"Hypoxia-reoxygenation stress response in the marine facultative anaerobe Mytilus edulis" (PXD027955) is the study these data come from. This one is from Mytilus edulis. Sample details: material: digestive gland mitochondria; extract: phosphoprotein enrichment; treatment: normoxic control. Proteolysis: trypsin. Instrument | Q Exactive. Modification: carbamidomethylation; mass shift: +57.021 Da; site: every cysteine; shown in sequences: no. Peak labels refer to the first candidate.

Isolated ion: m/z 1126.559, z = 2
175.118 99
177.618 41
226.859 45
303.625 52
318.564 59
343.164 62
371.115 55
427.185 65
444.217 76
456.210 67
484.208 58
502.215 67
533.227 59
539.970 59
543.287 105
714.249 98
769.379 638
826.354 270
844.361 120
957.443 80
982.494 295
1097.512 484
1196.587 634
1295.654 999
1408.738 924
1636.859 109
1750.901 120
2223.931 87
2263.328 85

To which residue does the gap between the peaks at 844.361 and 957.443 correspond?
The match is leucine or isoleucine (L/I): gap 113.082, residue mass 113.084.

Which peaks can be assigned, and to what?
y1 = 175.12 | y4 = 444.22 | y5 = 543.29 | y7 = 769.38 | y9 = 982.49 | y10 = 1097.51 | y11 = 1196.59 | y12 = 1295.65 | y13 = 1408.74 | y16 = 1750.90 | b5 = 502.22 | b8 = 844.36 | b9 = 957.44 | b4-H2O = 371.12 | b5-H2O = 484.21 | b7-NH3 = 714.25 | b8-H2O = 826.35

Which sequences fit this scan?
ESDGIDNIIVVDNVPEVGPDR, probability 99%

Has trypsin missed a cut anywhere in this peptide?
No site was missed.